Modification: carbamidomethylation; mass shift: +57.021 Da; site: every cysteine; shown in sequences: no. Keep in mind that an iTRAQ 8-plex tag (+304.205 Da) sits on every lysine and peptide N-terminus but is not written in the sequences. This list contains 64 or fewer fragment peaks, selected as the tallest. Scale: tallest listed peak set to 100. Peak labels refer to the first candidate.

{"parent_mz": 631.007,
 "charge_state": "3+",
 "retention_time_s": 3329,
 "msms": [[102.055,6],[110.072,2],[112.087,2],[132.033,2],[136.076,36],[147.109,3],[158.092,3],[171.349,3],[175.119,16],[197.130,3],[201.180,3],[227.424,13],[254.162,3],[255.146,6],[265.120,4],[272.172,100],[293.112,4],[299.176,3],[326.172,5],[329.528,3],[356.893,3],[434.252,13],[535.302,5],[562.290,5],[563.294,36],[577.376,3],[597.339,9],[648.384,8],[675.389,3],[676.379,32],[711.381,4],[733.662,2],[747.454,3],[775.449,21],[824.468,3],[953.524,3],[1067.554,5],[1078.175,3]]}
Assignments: {"y1 +R": 175.12, "y2 +P": 272.17, "y5 +PLD": 597.34, "y5^2": 299.18, "y6 +N": 711.38, "y7 +L": 824.47, "y8 +E": 953.52, "b1 +E": 434.25, "b2 +E": 563.29, "b3 +I": 676.38, "b4 +V": 775.45, "b6 +YE": 1067.55, "y1-17": 158.09, "y2-18": 254.16, "y2-17": 255.15, "a2": 535.30, "a3": 648.38, "a4": 747.45, "int YE-28": 265.12, "int YE": 293.11, "int PLD": 326.17, "immonium E": 102.06, "immonium R-17": 112.09, "immonium Y": 136.08}
Matches:
- EEIVYELNPLDPR 0.99
Modified residues: only the fixed ones; Monoisotopic mass: 1890.0041 Da; Cleavages seen: 10 of 12; Observed mass: 1889.999 Da; Order taken from the database: P9-D11

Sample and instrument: The sample was sourced from Capra hircus. Recorded for this sample: strain: Anhui white goat; material: ovary; itraq mix: prepubertal and pubertal ovaries. The peptides come from proteins digested with trypsin. Source instrument: Q Exactive HF.